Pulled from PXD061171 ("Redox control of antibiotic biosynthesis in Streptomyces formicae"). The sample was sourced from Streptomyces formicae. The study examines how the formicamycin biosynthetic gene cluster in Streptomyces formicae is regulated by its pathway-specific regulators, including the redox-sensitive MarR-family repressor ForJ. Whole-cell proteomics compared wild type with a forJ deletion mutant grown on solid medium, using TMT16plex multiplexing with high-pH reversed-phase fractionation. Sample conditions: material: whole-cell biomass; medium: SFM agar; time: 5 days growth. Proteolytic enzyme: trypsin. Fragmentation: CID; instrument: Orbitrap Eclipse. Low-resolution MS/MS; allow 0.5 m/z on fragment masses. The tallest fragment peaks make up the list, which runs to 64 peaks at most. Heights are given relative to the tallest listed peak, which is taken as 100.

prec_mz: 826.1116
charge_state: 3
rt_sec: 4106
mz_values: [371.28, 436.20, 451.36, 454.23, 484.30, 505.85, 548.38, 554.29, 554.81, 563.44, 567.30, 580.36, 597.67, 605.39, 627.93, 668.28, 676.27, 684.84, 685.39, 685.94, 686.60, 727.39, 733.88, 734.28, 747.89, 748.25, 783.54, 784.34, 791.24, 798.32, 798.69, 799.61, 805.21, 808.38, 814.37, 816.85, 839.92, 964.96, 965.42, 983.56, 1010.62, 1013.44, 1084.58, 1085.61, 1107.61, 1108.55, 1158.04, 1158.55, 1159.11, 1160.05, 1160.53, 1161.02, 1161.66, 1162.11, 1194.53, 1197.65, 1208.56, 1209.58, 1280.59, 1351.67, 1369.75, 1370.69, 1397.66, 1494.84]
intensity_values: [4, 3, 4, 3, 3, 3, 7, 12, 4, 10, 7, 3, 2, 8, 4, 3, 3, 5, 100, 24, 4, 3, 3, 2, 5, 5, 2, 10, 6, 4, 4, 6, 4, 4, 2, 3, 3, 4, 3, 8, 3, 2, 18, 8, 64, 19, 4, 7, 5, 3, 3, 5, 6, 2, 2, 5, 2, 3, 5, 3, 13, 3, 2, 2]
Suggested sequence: [TMTpro]-K[TMTpro]WSDEDPPDAFEK[TMTpro] - very strong
Modifications: a TMTpro tag on the N-terminus, a TMTpro tag on K1 and a TMTpro tag on K13
Elemental formula: C94[13C]21H173N19[15N]6O34
Calculated monoisotopic mass: 2475.3103 Da
Share of listed intensity explained: 49%
Bonds covered: 5 of 12
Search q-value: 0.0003
Protein: Extracellular ribonuclease Bsn (KY5_6584c, A0A291QJ55)
Residues: 234-246
Measured neutral mass: 2475.313 Da
Peak annotations: b6++ = 685.39, y7 = 1107.61, y7 isotope = 1108.55, b6 = 1369.75, y7++ = 554.29, b4++ or y2-NH3 = 563.44, y4 = 798.32, y1 = 451.36, y3 = 727.39, b9++ = 839.92, b6 isotope = 1370.69, y2 = 580.36